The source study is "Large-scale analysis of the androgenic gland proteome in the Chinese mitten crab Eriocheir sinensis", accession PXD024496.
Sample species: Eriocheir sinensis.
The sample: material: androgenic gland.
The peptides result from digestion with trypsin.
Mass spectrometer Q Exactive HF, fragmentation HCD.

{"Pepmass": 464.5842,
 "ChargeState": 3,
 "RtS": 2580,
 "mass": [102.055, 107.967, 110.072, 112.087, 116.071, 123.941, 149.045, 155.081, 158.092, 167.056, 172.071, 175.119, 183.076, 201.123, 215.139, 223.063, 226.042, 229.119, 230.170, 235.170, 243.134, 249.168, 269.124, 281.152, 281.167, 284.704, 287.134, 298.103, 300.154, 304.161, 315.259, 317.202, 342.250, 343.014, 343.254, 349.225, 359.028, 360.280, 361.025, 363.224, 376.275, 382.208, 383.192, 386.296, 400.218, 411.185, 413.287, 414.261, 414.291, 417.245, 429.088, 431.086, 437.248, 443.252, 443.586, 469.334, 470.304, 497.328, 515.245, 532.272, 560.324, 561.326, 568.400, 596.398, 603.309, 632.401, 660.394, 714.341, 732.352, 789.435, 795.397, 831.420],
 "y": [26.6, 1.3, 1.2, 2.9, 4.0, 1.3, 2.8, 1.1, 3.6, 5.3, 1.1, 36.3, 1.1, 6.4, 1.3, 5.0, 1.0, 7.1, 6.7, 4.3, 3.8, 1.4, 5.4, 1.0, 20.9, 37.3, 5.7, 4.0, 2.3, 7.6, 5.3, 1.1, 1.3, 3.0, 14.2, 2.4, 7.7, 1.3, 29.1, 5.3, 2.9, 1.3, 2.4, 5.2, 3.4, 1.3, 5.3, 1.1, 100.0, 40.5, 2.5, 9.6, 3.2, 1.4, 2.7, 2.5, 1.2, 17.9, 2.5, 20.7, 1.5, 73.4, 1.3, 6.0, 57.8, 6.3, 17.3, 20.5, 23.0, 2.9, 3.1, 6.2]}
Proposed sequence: (tmt)-LAM(ox)VEADLER, probability 0.99
Calculated monoisotopic mass: 1390.7329 Da | Error: -1.5 ppm | Backbone bonds with an ion: 9 of 9 | Neutral mass: 1390.731 Da | Order not fixed by the main ion series: none
What each peak is: 102.055 = imm E | 112.087 = imm R-NH3 | 158.092 = y1-NH3 | 175.119 = y1 | 201.123 = internal VE-CO | 215.139 = internal LE-CO | 229.119 = internal VE | 230.170 = whole tag | 243.134 = internal LE | 287.134 = y2-NH3 | 300.154 = internal VEA | 304.161 = y2 | 315.259 = a1 | 343.254 = b1 | 386.296 = a2 | 400.218 = y3-NH3 | 414.291 = b2 | 417.245 = y3 | 443.252 = prec-CH4SO+++ | 497.328 = b3-CH4SO | 515.245 = y4-NH3 | 532.272 = y4 | 561.326 = b3 | 596.398 = b4-CH4SO | 603.309 = y5 | 632.401 = a4 | 660.394 = b4 | 714.341 = y6-H2O | 732.352 = y6 | 789.435 = b5 | 831.420 = y7